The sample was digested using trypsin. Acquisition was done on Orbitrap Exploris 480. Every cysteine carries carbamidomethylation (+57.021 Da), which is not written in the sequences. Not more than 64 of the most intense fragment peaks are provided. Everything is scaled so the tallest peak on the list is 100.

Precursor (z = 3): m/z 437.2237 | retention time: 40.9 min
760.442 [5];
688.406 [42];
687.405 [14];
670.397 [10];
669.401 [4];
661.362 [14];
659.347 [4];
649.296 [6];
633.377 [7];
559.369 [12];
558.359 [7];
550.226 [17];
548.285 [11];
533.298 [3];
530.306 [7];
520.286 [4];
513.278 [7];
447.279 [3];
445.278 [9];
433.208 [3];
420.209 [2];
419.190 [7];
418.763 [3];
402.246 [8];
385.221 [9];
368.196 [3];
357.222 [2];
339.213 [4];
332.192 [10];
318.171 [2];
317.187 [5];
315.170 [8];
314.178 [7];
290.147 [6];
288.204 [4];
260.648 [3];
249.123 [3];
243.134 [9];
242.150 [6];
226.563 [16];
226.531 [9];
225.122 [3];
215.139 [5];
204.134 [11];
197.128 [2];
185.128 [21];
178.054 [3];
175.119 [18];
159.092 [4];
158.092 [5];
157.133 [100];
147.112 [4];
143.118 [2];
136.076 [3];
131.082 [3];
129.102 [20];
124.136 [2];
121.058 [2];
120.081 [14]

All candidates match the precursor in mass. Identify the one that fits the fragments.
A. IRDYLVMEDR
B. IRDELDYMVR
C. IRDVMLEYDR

Result: A, IRDYLVMEDR.

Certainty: 99%
Fragment assignments:
y1 175.119
y4 550.226
b5 661.362
b4 548.285
b3 385.221
y3 419.190
a5 633.377
y2 290.147
y5 649.296
b6 760.442
y1-NH3 158.092
a4 520.286
imm Y 136.076
b3-NH3 368.196
a3 357.222
Probably co-isolated: AIELLQGK (2+), giving y1 147.112, b2 185.128, y2 204.134, y3 332.192, y4 445.278, y5 558.359, y6 687.405